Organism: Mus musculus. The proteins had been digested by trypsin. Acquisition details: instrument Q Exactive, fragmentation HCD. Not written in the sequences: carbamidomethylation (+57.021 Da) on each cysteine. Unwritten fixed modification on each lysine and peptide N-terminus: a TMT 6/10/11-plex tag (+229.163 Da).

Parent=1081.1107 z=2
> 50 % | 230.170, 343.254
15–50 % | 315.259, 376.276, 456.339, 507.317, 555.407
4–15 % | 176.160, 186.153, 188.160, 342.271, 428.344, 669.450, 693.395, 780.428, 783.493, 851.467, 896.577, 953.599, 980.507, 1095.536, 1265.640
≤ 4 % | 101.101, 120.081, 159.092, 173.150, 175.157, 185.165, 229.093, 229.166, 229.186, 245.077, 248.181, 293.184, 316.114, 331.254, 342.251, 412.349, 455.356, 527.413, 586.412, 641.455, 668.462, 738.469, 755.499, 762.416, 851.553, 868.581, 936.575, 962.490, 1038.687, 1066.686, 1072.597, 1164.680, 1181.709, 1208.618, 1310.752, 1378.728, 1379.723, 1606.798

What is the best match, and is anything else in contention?
IIVNNLGIDEASWMK
ID confidence: 99%
Lower-ranked matches: none in contention

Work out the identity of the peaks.
immonium W 159.09
int. NN 229.09
intact tag 230.17
int. DE 245.08
a1 315.26
int. DEA 316.11
b1 343.25
y1 376.28
a2 428.34
b2 456.34
y2 507.32
a3 527.41
b3 555.41
a4 641.46
b4 669.45
y3 693.40
a5 755.50
y4-H2O 762.42
y4 780.43
b5 783.49
y5 851.47
a6 868.58
b6 896.58
b7-NH3 936.58
b7 953.60
y6-H2O 962.49
y6 980.51
a8 1038.69
b8 1066.69
prec-NH3^2 1072.60
y7 1095.54
b9-NH3 1164.68
b9 1181.71
y8 1208.62
y9 1265.64
b10 1310.75
y10 1378.73
y10 M+1 1379.72
y12 1606.80

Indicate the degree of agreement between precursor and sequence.
m/z calculated: 1081.1082. Resulting error: +2.3 ppm.

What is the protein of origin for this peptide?
Ryanodine receptor 1 (Ryr1, E9PZQ0), residues 3323 to 3337.

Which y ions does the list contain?
y1, y2, y3, y4, y5, y6, y7, y8, y9, y10 and y12.